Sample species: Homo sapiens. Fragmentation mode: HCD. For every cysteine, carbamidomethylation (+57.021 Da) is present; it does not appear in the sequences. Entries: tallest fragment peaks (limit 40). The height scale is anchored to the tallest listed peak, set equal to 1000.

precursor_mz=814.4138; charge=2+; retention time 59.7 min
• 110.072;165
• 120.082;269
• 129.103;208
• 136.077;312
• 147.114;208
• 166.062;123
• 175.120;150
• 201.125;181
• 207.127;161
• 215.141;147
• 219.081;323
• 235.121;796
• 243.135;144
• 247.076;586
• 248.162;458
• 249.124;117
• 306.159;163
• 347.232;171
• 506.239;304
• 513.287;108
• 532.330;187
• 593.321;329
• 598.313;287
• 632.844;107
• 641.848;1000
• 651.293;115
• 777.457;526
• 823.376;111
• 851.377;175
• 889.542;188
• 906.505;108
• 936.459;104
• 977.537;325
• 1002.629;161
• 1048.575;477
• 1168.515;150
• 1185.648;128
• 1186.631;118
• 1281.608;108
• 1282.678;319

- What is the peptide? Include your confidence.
  1. DMVPHAAEPGYLVTK 0.99

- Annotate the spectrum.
  - 110.072: imm. H
- 129.103: y1-18
- 136.077: imm. Y
- 147.114: y1
- 201.125: internal-VT
- 207.127: internal-PH-28
- 219.081: a2
- 235.121: internal-PH
- 247.076: b2
- 248.162: y2
- 306.159: internal-PHA
- 347.232: y3
- 506.239: internal-PHAAE
- 593.321: y11^2
- 632.844: y12-18^2
- 641.848: y12^2
- 651.293: b6
- 777.457: y7
- 851.377: b8
- 906.505: y8
- 977.537: y9
- 1048.575: y10
- 1168.515: b11
- 1281.608: b12
- 1282.678: y12

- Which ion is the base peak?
  m/z: 641.848 | Ion: y12^2 | Description: the last 12 residues (PHAAEPGYLVTK), charge 2+

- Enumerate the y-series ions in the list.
  y1, y2, y3, y7, y8, y9, y10, y11 and y12.

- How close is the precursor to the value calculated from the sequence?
  A theoretical m/z of 814.4111 puts the error at +3.4 ppm.

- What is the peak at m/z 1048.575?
  m/z 1048.575 is assigned as y10, that is, the last 10 residues (AAEPGYLVTK), charge 1+.